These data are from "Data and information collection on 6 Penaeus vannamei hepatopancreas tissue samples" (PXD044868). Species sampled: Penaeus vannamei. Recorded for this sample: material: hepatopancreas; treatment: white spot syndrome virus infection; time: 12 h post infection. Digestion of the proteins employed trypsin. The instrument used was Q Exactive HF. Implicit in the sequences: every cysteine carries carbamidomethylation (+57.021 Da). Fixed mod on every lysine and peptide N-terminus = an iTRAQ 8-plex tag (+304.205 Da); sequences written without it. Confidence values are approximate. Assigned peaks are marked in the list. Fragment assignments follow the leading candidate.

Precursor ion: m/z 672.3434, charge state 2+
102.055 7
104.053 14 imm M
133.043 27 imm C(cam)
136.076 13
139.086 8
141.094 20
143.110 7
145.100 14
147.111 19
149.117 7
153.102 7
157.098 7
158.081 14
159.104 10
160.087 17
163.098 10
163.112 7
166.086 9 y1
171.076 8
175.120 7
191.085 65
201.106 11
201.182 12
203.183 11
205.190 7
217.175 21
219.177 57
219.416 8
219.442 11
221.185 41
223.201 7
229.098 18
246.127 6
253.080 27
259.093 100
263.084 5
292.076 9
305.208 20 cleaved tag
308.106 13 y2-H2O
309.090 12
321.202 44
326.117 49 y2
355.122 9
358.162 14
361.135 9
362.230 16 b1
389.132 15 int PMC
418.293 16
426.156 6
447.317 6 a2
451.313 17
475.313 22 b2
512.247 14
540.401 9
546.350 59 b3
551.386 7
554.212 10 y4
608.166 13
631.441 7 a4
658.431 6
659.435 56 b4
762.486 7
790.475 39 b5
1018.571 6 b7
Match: GIAIMPMCF [99%]
Modified residues: only the fixed ones; Chemical formula: C53[13C]7H98N13[15N]O14S3; Share of listed intensity explained: 32%; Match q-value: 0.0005; Taxon: Penaeus vannamei; Measured neutral mass: 1342.672 Da; Order not fixed by the main ion series: P6-M7